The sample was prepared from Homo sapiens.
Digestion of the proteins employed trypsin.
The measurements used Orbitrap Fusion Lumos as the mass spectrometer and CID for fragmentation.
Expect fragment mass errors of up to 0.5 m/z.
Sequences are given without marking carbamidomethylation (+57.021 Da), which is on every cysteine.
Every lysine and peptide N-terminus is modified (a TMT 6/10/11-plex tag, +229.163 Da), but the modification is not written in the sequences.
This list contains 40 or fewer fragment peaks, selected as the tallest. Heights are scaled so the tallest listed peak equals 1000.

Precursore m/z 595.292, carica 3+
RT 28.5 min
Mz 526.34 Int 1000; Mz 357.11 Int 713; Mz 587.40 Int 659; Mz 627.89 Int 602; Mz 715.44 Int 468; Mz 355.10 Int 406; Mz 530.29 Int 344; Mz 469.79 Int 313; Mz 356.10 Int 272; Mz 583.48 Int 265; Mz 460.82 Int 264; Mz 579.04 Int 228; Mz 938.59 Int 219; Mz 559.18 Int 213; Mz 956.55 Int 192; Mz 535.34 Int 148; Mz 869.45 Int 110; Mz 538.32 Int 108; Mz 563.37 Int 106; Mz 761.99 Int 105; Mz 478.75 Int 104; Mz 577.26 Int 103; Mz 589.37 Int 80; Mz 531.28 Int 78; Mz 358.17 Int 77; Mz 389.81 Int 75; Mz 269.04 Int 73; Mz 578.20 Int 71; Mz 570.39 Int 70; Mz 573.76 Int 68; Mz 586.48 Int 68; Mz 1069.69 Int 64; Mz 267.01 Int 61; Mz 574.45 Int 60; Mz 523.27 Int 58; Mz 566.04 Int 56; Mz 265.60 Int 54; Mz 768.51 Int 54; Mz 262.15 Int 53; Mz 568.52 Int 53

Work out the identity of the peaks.
y2 +SR (262.15), y5 +PGN (530.29), y5++ (265.60), y6 +G (587.40), y7 +Q (715.44), b4 (768.51), b5 +T (869.45), b6 +S (956.55), b6++ (478.75), b7 +L (1069.69), b7++ (535.34), b9++ +QG (627.89), b12++ +PGN (761.99), y6-NH3 (570.39), b7-H2O++ (526.34), y5 13C (531.28)

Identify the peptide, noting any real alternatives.
QYSCTSLQGPGNSR
Confidence: very strong
Close rivals: none

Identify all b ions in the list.
b4, b5, b6, b7, b9 and b12.